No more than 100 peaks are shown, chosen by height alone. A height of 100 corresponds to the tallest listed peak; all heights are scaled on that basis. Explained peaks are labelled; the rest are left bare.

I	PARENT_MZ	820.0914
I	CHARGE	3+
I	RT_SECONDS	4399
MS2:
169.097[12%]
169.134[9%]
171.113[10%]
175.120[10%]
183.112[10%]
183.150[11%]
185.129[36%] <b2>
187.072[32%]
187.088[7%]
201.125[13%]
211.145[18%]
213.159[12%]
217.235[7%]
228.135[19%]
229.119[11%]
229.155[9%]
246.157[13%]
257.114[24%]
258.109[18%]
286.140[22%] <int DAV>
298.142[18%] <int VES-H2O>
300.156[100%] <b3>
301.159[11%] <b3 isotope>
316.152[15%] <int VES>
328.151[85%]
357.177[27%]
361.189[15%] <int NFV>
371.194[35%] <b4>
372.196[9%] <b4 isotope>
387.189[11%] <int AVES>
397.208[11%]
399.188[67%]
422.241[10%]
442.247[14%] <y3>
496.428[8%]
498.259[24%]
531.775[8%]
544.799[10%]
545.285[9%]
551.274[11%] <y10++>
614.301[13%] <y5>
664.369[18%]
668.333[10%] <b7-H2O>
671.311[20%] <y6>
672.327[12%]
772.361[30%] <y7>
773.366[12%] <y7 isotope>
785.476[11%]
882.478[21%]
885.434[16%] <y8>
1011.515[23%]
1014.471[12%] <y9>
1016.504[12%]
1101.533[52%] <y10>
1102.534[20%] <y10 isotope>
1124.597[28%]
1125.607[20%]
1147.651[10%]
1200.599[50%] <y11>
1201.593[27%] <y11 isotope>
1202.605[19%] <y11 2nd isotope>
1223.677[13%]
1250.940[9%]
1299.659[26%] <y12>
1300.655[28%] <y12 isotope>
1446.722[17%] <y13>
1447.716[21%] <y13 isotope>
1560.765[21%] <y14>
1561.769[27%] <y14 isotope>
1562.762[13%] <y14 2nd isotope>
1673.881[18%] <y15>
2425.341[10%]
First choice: AIDAVESVINFVVSEITGGDH[Carbamidomethyl]TK (likely)

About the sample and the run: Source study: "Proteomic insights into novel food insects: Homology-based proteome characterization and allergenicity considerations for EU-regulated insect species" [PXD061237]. Sample details: material: dried whole insect powder. The peptides come from proteins digested with trypsin. Acquired on Q Exactive HF.